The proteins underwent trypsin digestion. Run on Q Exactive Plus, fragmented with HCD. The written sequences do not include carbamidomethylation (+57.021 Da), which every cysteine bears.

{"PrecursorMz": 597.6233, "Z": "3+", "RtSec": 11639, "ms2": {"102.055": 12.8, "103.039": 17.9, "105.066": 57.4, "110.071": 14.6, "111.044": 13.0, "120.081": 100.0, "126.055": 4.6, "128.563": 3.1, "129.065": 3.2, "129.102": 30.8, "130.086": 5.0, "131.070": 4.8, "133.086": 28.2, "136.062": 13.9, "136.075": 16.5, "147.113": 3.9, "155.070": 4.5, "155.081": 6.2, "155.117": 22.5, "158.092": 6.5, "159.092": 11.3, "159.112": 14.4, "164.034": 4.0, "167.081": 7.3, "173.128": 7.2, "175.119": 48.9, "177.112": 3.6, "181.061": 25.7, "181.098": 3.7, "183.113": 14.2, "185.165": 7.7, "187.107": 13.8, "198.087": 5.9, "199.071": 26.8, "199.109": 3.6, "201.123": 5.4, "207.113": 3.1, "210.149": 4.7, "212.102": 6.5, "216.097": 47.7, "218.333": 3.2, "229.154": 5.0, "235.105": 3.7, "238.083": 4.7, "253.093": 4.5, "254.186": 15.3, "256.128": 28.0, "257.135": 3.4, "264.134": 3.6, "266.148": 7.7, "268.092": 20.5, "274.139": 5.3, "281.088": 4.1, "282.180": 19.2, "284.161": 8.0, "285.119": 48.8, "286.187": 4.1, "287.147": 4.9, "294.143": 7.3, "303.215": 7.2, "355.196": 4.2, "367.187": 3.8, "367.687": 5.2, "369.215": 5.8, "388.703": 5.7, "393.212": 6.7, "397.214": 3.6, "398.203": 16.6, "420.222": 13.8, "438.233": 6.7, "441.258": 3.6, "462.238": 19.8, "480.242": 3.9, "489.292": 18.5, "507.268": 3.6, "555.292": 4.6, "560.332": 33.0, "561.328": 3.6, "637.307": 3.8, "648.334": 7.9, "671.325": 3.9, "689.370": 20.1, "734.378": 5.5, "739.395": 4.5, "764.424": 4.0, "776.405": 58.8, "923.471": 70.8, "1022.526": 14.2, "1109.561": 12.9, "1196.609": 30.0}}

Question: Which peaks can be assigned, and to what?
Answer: y(1) +R (175.119), y(2) +K (303.215), y(3) +W (489.292), y(4) +A (560.332), y(5) +E (689.370), y(6) +S (776.405), y(6)++ (388.703), y(7) +F (923.471), y(7)++ (462.238), y(8) +V (1022.526), y(9) +S (1109.561), y(9)++ (555.292), y(10) +S (1196.609), y(11)++ +V (648.334), b(2) +SQ (216.097), y(1)-NH3 (158.092), y(2)-NH3 (286.187), y(13)-H3PO4++ (739.395), b(2)-H2O (198.087), b(2)-NH3 (199.071), b(3)-H3PO4 (285.119), b(4)-H3PO4 (398.203), b(7)-H3PO4 (671.325), int(VS-CO) (159.112), int(VS) (187.107), int(FS-CO) (207.113), int(FS) (235.105), int(S(+79.97)I-CO) (253.093), int(VSS-H2O) (256.128), int(VSS) (274.139), int(S(+79.97)I) (281.088), immonium E (102.055), immonium F (120.081), immonium W (159.092)

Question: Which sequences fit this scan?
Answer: SQS(+79.97)IVSSVFSEAWKR - secure, 99%

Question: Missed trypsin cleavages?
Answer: 1 missed: after K14.

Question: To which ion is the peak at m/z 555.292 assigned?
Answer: m/z 555.292 = y(9)++; the last 9 residues (SVFSEAWKR), charge 2+.

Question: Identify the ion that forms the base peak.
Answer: Peak m/z 120.081 -> immonium F: the immonium ion of phenylalanine.

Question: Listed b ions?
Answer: b2.